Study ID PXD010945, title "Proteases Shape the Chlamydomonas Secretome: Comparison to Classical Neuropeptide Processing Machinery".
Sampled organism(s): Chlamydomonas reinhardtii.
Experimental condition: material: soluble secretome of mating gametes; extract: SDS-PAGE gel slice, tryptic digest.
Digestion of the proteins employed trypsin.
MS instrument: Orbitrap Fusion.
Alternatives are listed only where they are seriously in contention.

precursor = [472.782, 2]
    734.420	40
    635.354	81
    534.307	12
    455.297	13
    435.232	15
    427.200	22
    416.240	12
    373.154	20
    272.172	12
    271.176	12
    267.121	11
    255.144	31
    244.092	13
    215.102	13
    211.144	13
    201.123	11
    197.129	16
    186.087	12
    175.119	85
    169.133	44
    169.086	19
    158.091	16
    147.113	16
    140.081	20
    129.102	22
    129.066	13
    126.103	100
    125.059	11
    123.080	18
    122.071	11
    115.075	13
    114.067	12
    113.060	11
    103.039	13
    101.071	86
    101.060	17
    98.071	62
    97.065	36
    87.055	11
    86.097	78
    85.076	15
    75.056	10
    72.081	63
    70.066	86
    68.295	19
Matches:
#1 LPVTVPYR, probability 0.98
Calculated mass: 943.5491 Da | Intensity explained: 40% | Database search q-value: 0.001 | Precursor neutral mass: 943.549 Da | Stretches of unproven order: P6-Y7
What each peak is:
    734.420	40 (y6)
    635.354	81 (y5)
    534.307	12 (y4)
    455.297	13 (unassigned)
    435.232	15 (y3)
    427.200	22 (unassigned)
    416.240	12 (y7^2+)
    373.154	20 (unassigned)
    272.172	12 (unassigned)
    271.176	12 (unassigned)
    267.121	11 (unassigned)
    255.144	31 (unassigned)
    244.092	13 (unassigned)
    215.102	13 (unassigned)
    211.144	13 (b2)
    201.123	11 (unassigned)
    197.129	16 (unassigned)
    186.087	12 (unassigned)
    175.119	85 (y1)
    169.133	44 (unassigned)
    169.086	19 (unassigned)
    158.091	16 (y1-NH3)
    147.113	16 (unassigned)
    140.081	20 (unassigned)
    129.102	22 (unassigned)
    129.066	13 (unassigned)
    126.103	100 (unassigned)
    125.059	11 (unassigned)
    123.080	18 (unassigned)
    122.071	11 (unassigned)
    115.075	13 (unassigned)
    114.067	12 (unassigned)
    113.060	11 (unassigned)
    103.039	13 (unassigned)
    101.071	86 (unassigned)
    101.060	17 (unassigned)
    98.071	62 (unassigned)
    97.065	36 (unassigned)
    87.055	11 (unassigned)
    86.097	78 (imm L/I)
    85.076	15 (unassigned)
    75.056	10 (unassigned)
    72.081	63 (imm V)
    70.066	86 (imm P)
    68.295	19 (unassigned)